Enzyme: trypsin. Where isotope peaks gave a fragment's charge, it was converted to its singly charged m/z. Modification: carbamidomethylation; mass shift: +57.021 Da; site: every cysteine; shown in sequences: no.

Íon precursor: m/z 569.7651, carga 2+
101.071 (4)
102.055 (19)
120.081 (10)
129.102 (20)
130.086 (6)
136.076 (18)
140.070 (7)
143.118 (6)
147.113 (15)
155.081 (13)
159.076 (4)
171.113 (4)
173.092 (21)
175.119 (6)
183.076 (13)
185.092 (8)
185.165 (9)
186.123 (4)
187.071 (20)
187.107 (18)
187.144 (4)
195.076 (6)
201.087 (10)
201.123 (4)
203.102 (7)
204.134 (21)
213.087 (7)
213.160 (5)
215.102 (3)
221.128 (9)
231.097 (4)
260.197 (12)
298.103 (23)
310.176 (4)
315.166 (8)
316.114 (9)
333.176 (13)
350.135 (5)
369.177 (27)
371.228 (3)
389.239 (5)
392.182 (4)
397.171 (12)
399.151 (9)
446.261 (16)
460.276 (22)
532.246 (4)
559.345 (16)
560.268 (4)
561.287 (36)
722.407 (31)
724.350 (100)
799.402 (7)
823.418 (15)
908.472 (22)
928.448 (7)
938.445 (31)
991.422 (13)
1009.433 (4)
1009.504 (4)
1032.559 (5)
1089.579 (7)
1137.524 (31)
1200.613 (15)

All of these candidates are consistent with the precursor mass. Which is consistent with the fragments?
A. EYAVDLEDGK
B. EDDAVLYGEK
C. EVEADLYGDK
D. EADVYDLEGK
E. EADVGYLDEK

Option D, EADVYDLEGK.

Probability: 0.99
Fragment matches: 724.350 is y6; 561.287 is y5; 938.445 is y8; 298.103 is b3-H2O; 204.134 is y2; 173.092 is a2; 129.102 is y1-H2O; 187.071 is int(AD); 102.055 is a1; 136.076 is imm. Y; 187.107 is y2-NH3; 446.261 is y4; 147.113 is y1; 823.418 is y7; 183.076 is b2-H2O; 333.176 is y3; 397.171 is b4-H2O; 201.087 is b2; 316.114 is b3; 315.166 is y3-H2O; 130.086 is y1-NH3; 392.182 is int(YDL); 159.076 is int(AD-CO); 186.123 is y2-H2O; 215.102 is int(DV)